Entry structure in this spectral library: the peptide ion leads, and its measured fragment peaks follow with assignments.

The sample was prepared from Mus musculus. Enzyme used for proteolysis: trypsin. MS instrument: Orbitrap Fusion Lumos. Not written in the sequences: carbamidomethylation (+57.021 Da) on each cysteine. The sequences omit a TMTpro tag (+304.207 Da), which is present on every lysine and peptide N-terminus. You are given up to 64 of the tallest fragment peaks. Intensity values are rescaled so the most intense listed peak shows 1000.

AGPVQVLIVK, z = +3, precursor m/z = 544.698
'101.071','357' <imm. Q>
'110.072','81'
'120.081','35'
'159.092','13'
'169.135','25'
'173.150','11'
'175.120','23'
'182.129','13'
'183.114','28'
'185.166','74' <int VL-CO>
'199.182','83' <int LI-CO>
'200.141','43' <int VQ-CO>
'213.161','43' <int VL>
'227.177','31' <int LI>
'228.136','43' <int VQ>
'230.171','127'
'233.181','17'
'265.168','17'
'265.668','523'
'300.707','13'
'301.205','278'
'305.217','67' <tag ion>
'315.203','365'
'315.708','58'
'323.225','16'
'323.714','76'
'324.222','11'
'325.191','27' <int PVQ>
'326.245','12' <int VLI>
'341.219','15' <int QVL>
'376.253','139' <b1>
'379.232','251'
'388.291','31'
'428.767','74'
'432.273','58'
'433.275','1000' <b2>
'450.319','30'
'451.322','597' <y1>
'461.306','15'
'530.330','30' <b3>
'549.387','26'
'550.391','746' <y2>
'564.405','20'
'568.427','12'
'600.407','13' <y8^2>
'601.404','184' <a4>
'628.400','31'
'629.397','798' <b4>
'646.427','59'
'662.484','18'
'663.336','24'
'663.474','363' <y3>
'663.610','23'
'718.474','13'
'729.460','75' <a5>
'756.460','31'
'757.456','912' <b5>
'776.561','128' <y4>
'797.504','14'
'811.512','17'
'828.530','36' <a6>
'856.525','223' <b6>
'875.632','24' <y5>
'969.609','55' <b7>
ID confidence: secure

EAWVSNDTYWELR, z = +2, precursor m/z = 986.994
'117.221','86'
'120.082','105'
'136.076','120' <imm. Y>
'159.093','265' <imm. W>
'175.120','520' <y1>
'208.725','77'
'213.203','91'
'229.866','75'
'230.172','274'
'243.435','76'
'288.205','383' <y2>
'305.217','131' <tag ion>
'319.607','81'
'325.884','82'
'369.182','82'
'406.264','178' <a1>
'434.258','517' <b1>
'451.319','134'
'505.299','315' <b2>
'525.181','84'
'603.324','149' <y4>
'663.382','186' <a3>
'691.380','309' <b3>
'774.525','107'
'790.448','238' <b4>
'823.417','129'
'867.437','1000' <y6>
'878.468','103'
'1183.544','175' <y9>
'1282.631','141' <y10>
'1468.733','138'
'1539.745','224' <y12>
'1816.894','179'
'1817.878','253'
ID confidence: secure

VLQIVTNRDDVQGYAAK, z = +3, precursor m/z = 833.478
'110.071','270'
'136.076','159' <imm. Y>
'167.656','118'
'173.151','220'
'175.120','165'
'204.031','139'
'230.172','863'
'248.192','144'
'264.390','127'
'305.217','524' <tag ion>
'323.225','124'
'363.768','135'
'376.290','425' <a1>
'404.285','790' <b1>
'418.297','157'
'435.519','137'
'451.323','576' <y1>
'517.371','419' <b2>
'593.400','280' <y3>
'645.427','609' <b3>
'729.914','231' <b10^2>
'758.509','289' <b4>
'813.485','259' <y5>
'857.586','259' <b5>
'909.013','167'
'940.297','148'
'1040.580','152'
'1048.580','254'
'1135.119','145'
'1155.655','178' <y8>
'1165.460','154'
'1169.652','216'
'1172.170','453'
'1172.647','1000'
'1303.700','144'
'1304.739','171'
'1587.915','155'
'1810.894','179'
'2368.980','158'
ID confidence: probable

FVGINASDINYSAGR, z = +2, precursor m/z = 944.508
'110.072','112'
'136.077','117' <imm. Y>
'144.388','65'
'158.094','69' <y1-NH3>
'165.066','54'
'175.120','302' <y1>
'230.172','221'
'305.214','339' <tag ion>
'390.306','117'
'418.302','157'
'424.292','310' <a1>
'451.319','75'
'452.284','534' <b1>
'453.774','74'
'501.233','60'
'551.355','197' <b2>
'553.281','111' <y5>
'608.377','255' <b3>
'650.294','94' <y6-NH3>
'667.318','144' <y6>
'709.421','60'
'721.462','165' <b4>
'773.429','94'
'780.403','1000' <y7>
'835.501','117' <b5>
'895.433','85' <y8>
'982.455','117' <y9>
'1053.516','99' <y10>
'1108.604','101' <b8>
'1150.510','126' <y11-NH3>
'1167.557','203' <y11>
'1280.622','72' <y12>
'1320.652','64' <y13-NH3>
'1337.660','252' <y13>
'1436.708','155' <y14>
'1470.764','156'
'1715.875','192'
'1726.884','138'
'1731.909','456'
'1732.878','777'
'1733.841','436'
'1734.880','87'
'1920.746','70'
ID confidence: probable